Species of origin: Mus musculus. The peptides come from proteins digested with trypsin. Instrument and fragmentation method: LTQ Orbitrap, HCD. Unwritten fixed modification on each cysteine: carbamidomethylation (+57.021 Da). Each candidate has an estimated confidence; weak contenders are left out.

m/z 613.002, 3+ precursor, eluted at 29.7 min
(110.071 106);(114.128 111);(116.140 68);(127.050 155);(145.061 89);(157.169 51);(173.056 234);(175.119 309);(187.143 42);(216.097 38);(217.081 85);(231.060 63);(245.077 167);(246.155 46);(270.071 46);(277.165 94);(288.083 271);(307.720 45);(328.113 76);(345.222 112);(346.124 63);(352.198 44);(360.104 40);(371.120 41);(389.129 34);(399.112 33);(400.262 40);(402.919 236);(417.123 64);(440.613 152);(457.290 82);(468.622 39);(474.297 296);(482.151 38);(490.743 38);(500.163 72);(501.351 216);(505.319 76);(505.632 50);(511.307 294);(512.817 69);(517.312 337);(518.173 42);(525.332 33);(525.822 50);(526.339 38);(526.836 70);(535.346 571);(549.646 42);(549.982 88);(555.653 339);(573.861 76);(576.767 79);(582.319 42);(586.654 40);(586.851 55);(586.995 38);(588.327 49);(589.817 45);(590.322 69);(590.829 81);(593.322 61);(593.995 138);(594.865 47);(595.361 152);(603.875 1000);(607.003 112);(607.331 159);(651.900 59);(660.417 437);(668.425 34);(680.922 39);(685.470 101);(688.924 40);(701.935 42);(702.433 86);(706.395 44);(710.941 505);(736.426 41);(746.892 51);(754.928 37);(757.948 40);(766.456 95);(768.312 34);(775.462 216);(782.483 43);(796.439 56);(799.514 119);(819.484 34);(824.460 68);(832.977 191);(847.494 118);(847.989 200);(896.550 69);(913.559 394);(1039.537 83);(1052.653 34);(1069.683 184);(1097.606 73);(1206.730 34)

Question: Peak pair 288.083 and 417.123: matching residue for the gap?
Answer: The difference is 129.040, which corresponds to glutamate (E), residue mass 129.043.

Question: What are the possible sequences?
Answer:
#1 GDDETLHK[+28.0313]NNALK[+28.0313]VAR, probable, 90%

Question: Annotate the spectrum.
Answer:
175.12	y1
246.16	y2
345.22	y3
501.35	y4
307.72	y5^2
685.47	y6
799.51	y7
400.26	y7^2
913.56	y8
1069.68	y9
535.35	y9^2
1206.73	y10
603.88	y10^2
660.42	y11^2
710.94	y12^2
775.46	y13^2
517.31	y13^3
832.98	y14^2
555.65	y14^3
594.00	y15^3
173.06	b2
288.08	b3
417.12	b4
518.17	b5
768.31	b7
576.77	b10^2
746.89	b13^2
782.48	y7-17
1052.65	y9-17
526.84	y9-17^2
595.36	y10-17^2
651.90	y11-17^2
701.94	y12-18^2
702.43	y12-17^2
766.46	y13-18^2
824.46	y14-17^2
270.07	b3-18
399.11	b4-18
500.16	b5-18
145.06	a2
389.13	a4
607.00	parent-18^3
607.33	parent-17^3
217.08	internal DE-28
231.06	internal DD
245.08	internal DE
328.11	internal DET-18
346.12	internal DET
352.20	internal TLH
360.10	internal DDE
110.07	imm H